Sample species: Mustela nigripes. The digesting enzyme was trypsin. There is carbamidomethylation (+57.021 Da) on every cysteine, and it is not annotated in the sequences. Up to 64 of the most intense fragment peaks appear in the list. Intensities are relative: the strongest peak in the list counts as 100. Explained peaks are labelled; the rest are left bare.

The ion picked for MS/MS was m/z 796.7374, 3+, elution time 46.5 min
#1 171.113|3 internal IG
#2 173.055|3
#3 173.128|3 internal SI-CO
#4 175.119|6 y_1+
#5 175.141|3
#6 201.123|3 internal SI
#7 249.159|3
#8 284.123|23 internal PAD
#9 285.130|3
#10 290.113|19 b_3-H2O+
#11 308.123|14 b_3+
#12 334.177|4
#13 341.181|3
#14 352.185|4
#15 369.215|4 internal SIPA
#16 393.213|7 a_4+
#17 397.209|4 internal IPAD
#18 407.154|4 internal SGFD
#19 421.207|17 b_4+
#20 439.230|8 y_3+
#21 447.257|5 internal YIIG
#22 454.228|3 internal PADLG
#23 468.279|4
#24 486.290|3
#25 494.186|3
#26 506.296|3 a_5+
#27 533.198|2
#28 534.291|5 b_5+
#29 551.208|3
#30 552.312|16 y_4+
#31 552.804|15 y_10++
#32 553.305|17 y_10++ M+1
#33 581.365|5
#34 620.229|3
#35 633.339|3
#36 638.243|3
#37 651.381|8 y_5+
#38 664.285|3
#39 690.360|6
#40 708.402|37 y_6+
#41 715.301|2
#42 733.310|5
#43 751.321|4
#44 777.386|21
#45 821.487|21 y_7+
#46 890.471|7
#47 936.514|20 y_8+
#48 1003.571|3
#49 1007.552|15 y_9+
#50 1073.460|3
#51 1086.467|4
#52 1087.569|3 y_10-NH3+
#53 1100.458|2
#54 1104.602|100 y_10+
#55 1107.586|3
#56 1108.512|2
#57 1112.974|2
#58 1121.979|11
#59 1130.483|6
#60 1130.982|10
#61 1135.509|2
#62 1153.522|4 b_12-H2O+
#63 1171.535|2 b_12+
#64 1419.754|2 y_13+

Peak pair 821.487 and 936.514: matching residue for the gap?
The residue mass of aspartate (D) is 115.027, which matches the gap of 115.027.

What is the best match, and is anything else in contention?
GSYIIGSSGFDSIPADLGVIYTR
ID confidence: secure, 99%

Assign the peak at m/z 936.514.
m/z 936.514 corresponds to y_8+, i.e. the last 8 residues (DLGVIYTR), charge 1+.

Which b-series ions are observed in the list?
b3, b4, b5 and b12.

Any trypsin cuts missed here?
Missed sites: 0.

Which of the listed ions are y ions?
y1, y3, y4, y5, y6, y7, y8, y9, y10 and y13.